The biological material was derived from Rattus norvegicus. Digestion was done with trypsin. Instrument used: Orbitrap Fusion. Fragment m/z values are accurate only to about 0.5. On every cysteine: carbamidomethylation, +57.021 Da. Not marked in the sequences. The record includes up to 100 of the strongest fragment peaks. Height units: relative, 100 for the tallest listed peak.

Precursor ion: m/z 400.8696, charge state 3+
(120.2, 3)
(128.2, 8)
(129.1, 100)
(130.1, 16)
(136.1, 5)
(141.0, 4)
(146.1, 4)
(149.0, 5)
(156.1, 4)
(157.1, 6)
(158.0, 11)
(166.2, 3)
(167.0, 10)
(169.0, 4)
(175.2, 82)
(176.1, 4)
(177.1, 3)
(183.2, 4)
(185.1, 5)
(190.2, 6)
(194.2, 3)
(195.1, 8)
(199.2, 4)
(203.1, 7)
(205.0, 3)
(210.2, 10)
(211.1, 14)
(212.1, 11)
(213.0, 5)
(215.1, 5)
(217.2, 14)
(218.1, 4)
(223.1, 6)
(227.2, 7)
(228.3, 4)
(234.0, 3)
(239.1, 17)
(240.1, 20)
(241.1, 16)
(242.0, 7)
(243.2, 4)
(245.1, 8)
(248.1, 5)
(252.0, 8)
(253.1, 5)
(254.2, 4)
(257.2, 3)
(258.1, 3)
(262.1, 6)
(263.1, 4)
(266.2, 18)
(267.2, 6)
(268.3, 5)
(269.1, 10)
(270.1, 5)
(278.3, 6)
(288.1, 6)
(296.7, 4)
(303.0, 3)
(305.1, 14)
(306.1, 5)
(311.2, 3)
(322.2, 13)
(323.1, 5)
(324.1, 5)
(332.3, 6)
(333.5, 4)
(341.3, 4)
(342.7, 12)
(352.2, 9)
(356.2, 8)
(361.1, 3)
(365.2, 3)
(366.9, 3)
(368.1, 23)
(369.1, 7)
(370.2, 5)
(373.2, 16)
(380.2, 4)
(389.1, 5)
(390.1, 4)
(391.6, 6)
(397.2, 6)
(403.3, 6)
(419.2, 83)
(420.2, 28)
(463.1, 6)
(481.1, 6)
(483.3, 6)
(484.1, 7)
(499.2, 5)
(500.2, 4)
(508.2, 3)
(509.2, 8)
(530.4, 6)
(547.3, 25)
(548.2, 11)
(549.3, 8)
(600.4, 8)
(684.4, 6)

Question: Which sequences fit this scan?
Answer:
1) QQEMHKPFR (secure)

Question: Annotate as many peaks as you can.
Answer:
129.1,b2^2+
158.0,y1-17
175.2,y1
210.2,y3^2+
239.1,b2-18
240.1,b2-17
257.2,b2
305.1,y2-17
322.2,y2
342.7,y5^2+
368.1,b3-18
419.2,y3
420.2,y3 M+1
547.3,y4
548.2,y4 M+1
684.4,y5